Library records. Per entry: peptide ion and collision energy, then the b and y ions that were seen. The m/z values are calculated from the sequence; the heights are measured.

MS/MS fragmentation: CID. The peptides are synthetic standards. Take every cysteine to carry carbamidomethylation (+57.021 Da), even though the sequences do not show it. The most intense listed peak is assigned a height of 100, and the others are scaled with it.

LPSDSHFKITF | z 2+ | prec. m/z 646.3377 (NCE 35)
* 1178.584=1 y10
* 1126.589=51 b10
* 1025.542=40 b9
* 994.499=1 y8
* 912.457=7 b8
* 879.472=1 y7
* 792.440=1 y6
* 784.362=4 b7
* 655.381=1 y5
* 637.294=75 b6
* 589.796=27 y10++
* 563.798=100 b10++
* 541.269=12 y9++
* 513.274=20 b9++
* 508.313=28 y4
* 500.235=2 b5
* 497.753=6 y8++
* 456.732=4 b8++
* 440.240=2 y7++
* 413.203=1 b4
* 380.218=6 y3
* 328.194=1 y5++
* 319.151=1 b6++
* 298.176=1 b3
* 267.134=19 y2
* 211.144=1 b2

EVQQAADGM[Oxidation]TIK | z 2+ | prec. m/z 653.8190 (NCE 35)
* 1160.525=12 b11
* 1078.520=13 y10
* 1047.441=1 b10
* 950.461=22 y9
* 946.393=4 b9
* 822.403=40 y8
* 799.358=1 b8
* 751.365=79 y7
* 742.337=8 b7
* 680.328=50 y6
* 627.310=18 b6
* 589.298=1 y11++
* 565.301=31 y5
* 556.273=24 b5
* 539.763=100 y10++
* 508.280=4 y4
* 485.235=7 b4
* 475.734=3 y9++
* 411.705=2 y8++
* 376.186=1 y7++
* 361.245=12 y3
* 357.177=6 b3
* 260.197=3 y2
* 229.118=5 b2

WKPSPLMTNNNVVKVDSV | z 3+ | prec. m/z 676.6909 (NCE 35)
* 1529.799=1 y14
* 1481.757=1 b13
* 1432.746=1 y13
* 1382.688=1 b12
* 1319.662=1 y12
* 1283.620=1 b11
* 1188.622=2 y11
* 1169.577=3 b10
* 1087.574=4 y10
* 1055.534=5 b9
* 973.531=8 y9
* 955.993=21 b17++
* 941.491=9 b8
* 921.493=5 y17++
* 912.477=79 b16++
* 859.488=14 y8
* 857.446=74 y16++
* 854.964=49 b15++
* 840.444=15 b7
* 805.430=29 b14++
* 765.403=17 y14++
* 745.445=21 y7
* 741.382=24 b13++
* 709.403=7 b6
* 691.848=15 b12++
* 660.335=31 y12++
* 646.377=100 y6
* 642.314=23 b11++
* 596.319=8 b5
* 594.815=25 y11++
* 585.292=15 b10++
* 547.309=39 y5
* 544.291=8 y10++
* 528.271=7 b9++
* 499.266=5 b4
* 487.269=3 y9++
* 471.249=3 b8++
* 430.248=4 y8++
* 420.725=5 b7++
* 419.214=3 y4
* 412.234=4 b3
* 373.226=2 y7++
* 355.205=2 b6++
* 320.145=4 y3
* 315.182=16 b2
* 274.158=1 y5++
* 250.137=1 b4++
* 205.118=4 y2

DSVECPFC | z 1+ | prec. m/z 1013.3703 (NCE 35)
* 898.343=7 y7
* 835.329=48 b7
* 811.311=10 y6
* 712.243=19 y5
* 688.261=5 b6
* 591.208=9 b5
* 583.200=47 y4
* 431.177=1 b4
* 423.170=100 y3
* 326.117=6 y2

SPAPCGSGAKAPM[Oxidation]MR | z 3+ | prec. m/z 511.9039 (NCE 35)
* 1181.522=1 y11
* 1021.492=1 y10
* 984.457=1 b11
* 913.420=2 b10
* 877.438=2 y8
* 820.417=1 y7
* 785.325=2 b9
* 749.380=2 y6
* 723.836=5 y14++
* 714.288=1 b8
* 680.296=2 b14++
* 675.310=55 y13++
* 657.266=1 b7
* 639.791=100 y12++
* 621.285=3 y5
* 591.265=4 y11++
* 570.234=1 b6
* 550.248=6 y4
* 541.258=1 b12++
* 492.732=6 b11++
* 457.213=3 b10++
* 453.195=2 y3
* 439.223=2 y8++
* 375.193=1 y6++
* 353.182=1 b4
* 311.146=4 y5++
* 306.159=1 y2
* 275.627=2 y4++
* 256.129=11 b3
* 227.101=1 y3++
* 185.092=6 b2
* 175.119=1 y1
* 153.583=1 y2++

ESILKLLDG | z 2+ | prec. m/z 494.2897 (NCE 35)
* 912.540=1 b8
* 858.529=1 y8
* 797.513=14 b7
* 771.497=9 y7
* 684.429=1 b6
* 658.413=31 y6
* 571.345=1 b5
* 545.329=100 y5
* 456.774=13 b8++
* 443.250=5 b4
* 417.234=24 y4
* 399.260=3 b7++
* 386.252=11 y7++
* 330.166=5 b3
* 304.150=10 y3
* 286.176=2 b5++
* 273.168=1 y5++
* 217.082=3 b2
* 191.066=49 y2

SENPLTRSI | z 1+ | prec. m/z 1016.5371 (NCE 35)
* 929.505=1 y8
* 885.442=8 b8
* 800.462=100 y7
* 798.410=24 b7
* 686.420=18 y6
* 642.309=4 b6
* 589.367=2 y5
* 541.262=2 b5
* 476.283=2 y4
* 428.178=2 b4
* 375.235=1 y3
* 331.125=1 b3

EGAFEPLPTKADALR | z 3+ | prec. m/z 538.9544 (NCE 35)
* 984.584=1 y9
* 942.457=1 b9
* 871.500=24 y8
* 841.409=1 b8
* 774.447=3 y7
* 744.356=1 b7
* 743.407=1 y14++
* 679.377=19 y12++
* 673.399=6 y6
* 664.330=1 b13++
* 631.272=1 b6
* 628.812=1 b12++
* 605.843=62 y11++
* 571.298=1 b11++
* 545.304=8 y5
* 541.322=13 y10++
* 492.795=7 y9++
* 474.267=7 y4
* 436.253=100 y8++
* 405.177=1 b4
* 359.240=30 y3
* 337.203=4 y6++
* 288.203=1 y2
* 273.156=1 y5++
* 258.108=1 b3
* 237.637=1 y4++
* 187.071=1 b2
* 175.119=2 y1

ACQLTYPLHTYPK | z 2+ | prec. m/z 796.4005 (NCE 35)
* 1520.757=1 y12
* 1445.688=1 b12
* 1360.726=8 y11
* 1348.635=27 b11
* 1232.667=23 y10
* 1185.572=13 b10
* 1119.583=65 y9
* 1084.524=11 b9
* 1018.536=59 y8
* 947.466=2 b8
* 855.472=100 y7
* 834.381=1 b7
* 760.882=9 y12++
* 758.420=2 y6
* 737.329=11 b6
* 723.348=2 b12++
* 680.867=15 y11++
* 645.336=11 y5
* 616.837=1 y10++
* 593.290=1 b10++
* 574.265=8 b5
* 560.295=1 y9++
* 508.277=9 y4
* 473.218=9 b4
* 428.240=1 y7++
* 407.229=7 y3
* 360.134=9 b3
* 244.166=5 y2
* 232.075=2 b2

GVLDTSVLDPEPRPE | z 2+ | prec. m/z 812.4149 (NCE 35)
* 1467.733=1 y13
* 1379.717=7 b13
* 1354.649=3 y12
* 1239.622=4 y11
* 1223.615=1 b12
* 1138.574=10 y10
* 1126.563=28 b11
* 1051.542=10 y9
* 997.520=1 b10
* 952.473=47 y8
* 900.467=48 b9
* 839.389=57 y7
* 785.440=27 b8
* 783.904=2 y14++
* 738.888=1 b14++
* 734.370=6 y13++
* 724.362=100 y6
* 690.362=2 b13++
* 677.828=1 y12++
* 672.356=19 b7
* 627.310=4 y5
* 620.314=1 y11++
* 573.288=5 b6
* 526.275=1 y9++
* 498.267=43 y4
* 486.256=4 b5
* 401.214=1 y3
* 385.208=2 b4
* 270.181=1 b3
* 245.113=2 y2

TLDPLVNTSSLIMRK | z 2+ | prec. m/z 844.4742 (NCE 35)
* 1541.836=1 b14
* 1473.809=1 y13
* 1385.734=1 b13
* 1358.782=2 y12
* 1261.730=1 y11
* 1254.694=1 b12
* 1148.646=6 y10
* 1141.610=1 b11
* 1049.577=14 y9
* 1028.526=1 b10
* 941.494=1 b9
* 935.534=4 y8
* 854.462=1 b8
* 834.487=3 y7
* 793.950=2 y14++
* 771.421=3 b14++
* 753.414=4 b7
* 747.455=2 y6
* 737.408=20 y13++
* 679.895=100 y12++
* 660.423=3 y5
* 639.371=4 b6
* 631.368=1 y11++
* 574.826=2 y10++
* 547.338=3 y4
* 540.303=2 b5
* 525.292=1 y9++
* 468.271=1 y8++
* 434.254=3 y3
* 427.219=1 b4
* 417.747=1 y7++
* 330.166=2 b3
* 303.214=1 y2